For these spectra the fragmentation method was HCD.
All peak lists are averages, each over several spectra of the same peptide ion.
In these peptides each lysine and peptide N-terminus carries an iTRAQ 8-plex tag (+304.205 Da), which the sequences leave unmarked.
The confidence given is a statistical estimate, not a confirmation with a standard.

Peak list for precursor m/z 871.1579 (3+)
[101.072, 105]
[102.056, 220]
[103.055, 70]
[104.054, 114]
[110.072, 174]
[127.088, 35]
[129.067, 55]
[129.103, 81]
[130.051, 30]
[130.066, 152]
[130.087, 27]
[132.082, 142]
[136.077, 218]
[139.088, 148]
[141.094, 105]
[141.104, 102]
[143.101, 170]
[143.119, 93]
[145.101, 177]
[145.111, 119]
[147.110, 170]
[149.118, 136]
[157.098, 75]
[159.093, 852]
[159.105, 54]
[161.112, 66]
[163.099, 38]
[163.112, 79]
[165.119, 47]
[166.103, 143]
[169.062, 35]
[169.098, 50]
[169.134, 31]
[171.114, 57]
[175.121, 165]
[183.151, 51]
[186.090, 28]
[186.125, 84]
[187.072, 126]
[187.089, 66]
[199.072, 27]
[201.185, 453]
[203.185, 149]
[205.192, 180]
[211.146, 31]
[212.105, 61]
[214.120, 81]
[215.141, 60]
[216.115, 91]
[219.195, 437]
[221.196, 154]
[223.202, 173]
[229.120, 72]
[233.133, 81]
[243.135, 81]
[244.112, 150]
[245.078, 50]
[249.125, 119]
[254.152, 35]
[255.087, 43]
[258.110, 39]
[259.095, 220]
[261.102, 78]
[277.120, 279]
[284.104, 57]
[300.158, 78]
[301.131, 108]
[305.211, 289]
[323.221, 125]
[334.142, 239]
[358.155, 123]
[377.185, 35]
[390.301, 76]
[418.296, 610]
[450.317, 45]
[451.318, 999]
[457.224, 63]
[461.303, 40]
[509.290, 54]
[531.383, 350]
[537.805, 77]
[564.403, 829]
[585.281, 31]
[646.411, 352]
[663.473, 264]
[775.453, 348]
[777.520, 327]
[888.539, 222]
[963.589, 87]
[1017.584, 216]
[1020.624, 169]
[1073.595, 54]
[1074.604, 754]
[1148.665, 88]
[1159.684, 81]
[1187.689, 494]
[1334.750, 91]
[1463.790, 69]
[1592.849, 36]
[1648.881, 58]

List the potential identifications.
1. IIN[Deamidated]ELEGIFEGAGWNVIK (confident, 99%)

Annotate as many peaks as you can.
451.318 is y1, 159.093 is W immonium, 564.403 is y2, 1074.604 is b7, 418.296 is b1, 1187.689 is b8, 646.411 is b3, 531.383 is b2, 775.453 is b4, 777.520 is y4, 305.211 is whole tag, 277.120 is int(FE), 663.473 is y3, 334.142 is int(FEG), 888.539 is b5, 102.056 is E immonium, 1017.584 is b6, 1020.624 is y6, 244.112 is int(GW), 187.072 is int(EG), 358.155 is int(GWN), 249.125 is int(FE-CO), 301.131 is int(WN), 101.072 is int(GA-CO), 143.119 is int(GI-CO), 1334.750 is b9, 216.115 is int(GW-CO), 1148.665 is y8, 963.589 is y5, 186.125 is int(NV-CO), 243.135 is int(EL), 1159.684 is a8, 214.120 is int(NV), 300.158 is int(LEG), 390.301 is a1, 229.120 is int(IN[Deamidated]), 1463.790 is b10, 457.224 is int(GWNV), 215.141 is int(EL-CO), 1648.881 is b13, 171.114 is int(GI), 129.067 is int(GA), 245.078 is int(N[Deamidated]E), 258.110 is int(EGA), 169.062 is int(EG-H2O), 186.090 is int(GAG)

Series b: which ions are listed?
b1, b2, b3, b4, b5, b6, b7, b8, b9, b10 and b13.

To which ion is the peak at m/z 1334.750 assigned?
Assignment for m/z 1334.750: b9, i.e. the first 9 residues (IINELEGIF), charge 1+.

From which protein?
Pyruvate dehydrogenase E1 component (aceE, P0AFG8), residues 275 to 292.

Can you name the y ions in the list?
y1, y2, y3, y4, y5, y6 and y8.